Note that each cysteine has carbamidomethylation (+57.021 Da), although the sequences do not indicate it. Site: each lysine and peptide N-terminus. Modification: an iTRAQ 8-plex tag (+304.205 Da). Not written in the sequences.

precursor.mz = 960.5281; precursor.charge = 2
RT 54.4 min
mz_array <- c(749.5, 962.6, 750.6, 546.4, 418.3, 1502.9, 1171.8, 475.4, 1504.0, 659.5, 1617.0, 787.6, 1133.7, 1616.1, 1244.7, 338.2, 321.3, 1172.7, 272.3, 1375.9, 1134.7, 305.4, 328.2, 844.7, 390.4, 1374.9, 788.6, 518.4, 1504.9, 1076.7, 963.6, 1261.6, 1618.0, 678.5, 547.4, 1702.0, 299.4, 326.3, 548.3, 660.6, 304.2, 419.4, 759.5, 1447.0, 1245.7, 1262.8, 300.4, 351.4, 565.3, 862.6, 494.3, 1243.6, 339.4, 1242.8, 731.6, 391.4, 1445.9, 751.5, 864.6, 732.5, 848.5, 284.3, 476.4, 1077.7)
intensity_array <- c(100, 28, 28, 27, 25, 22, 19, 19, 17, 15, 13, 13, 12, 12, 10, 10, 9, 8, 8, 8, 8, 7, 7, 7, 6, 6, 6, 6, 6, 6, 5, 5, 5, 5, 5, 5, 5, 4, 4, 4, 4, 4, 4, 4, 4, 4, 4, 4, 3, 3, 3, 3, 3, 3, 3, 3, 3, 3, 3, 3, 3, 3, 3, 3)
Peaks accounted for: 338.2 [y2 +YR]; 565.3 [y4 +NL]; 678.5 [y5 +L]; 749.5 [y6 +A]; 864.6 [y7 +D]; 1076.7 [y9 +DP]; 1133.7 [y10 +G]; 1261.6 [y11 +Q]; 1374.9 [y12 +L]; 1445.9 [y13 +A]; 1502.9 [y14 +G]; 418.3 [b1 +L]; 475.4 [b2 +G]; 546.4 [b3 +A]; 659.5 [b4 +L]; 787.6 [b5 +Q]; 844.7 [b6 +G]; 1171.8 [b9 +DPD]; 1242.8 [b10 +A]; 321.3 [y2-NH3]; 731.6 [y6-H2O]; 1243.6 [y11-H2O]; 1244.7 [y11-NH3]; 390.4 [a1]; 518.4 [a3]; 759.5 [a5]; 419.4 [b1 M+1]; 476.4 [b2 M+1]; 660.6 [b4 M+1]; 750.6 [y6 M+1]; 788.6 [b5 M+1]; 1077.7 [y9 M+1]; 1134.7 [y10 M+1]; 1172.7 [b9 M+1]; 1245.7 [y11-NH3 M+1]; 1262.8 [y11 M+1]; 1504.0 [y14 M+1]
Top hit: LGALQGDPDALNLYR
Confidence: high
Modified residues: only the fixed ones | Molecular formula: C78[13C]7H138N23[15N]O26 | Matched intensity: 73% | Bond coverage: 11 of 14 | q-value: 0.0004 | From protein: Vacuolar protein sorting-associated protein 18 homolog (Vps18, F7F0E9) | Protein positions: 503-517

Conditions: The sample was prepared from Rattus rattus. Proteins were cut into peptides with trypsin. Data were collected with CID fragmentation on LTQ Orbitrap Velos. MS2 resolution: low (0.5 m/z tolerance).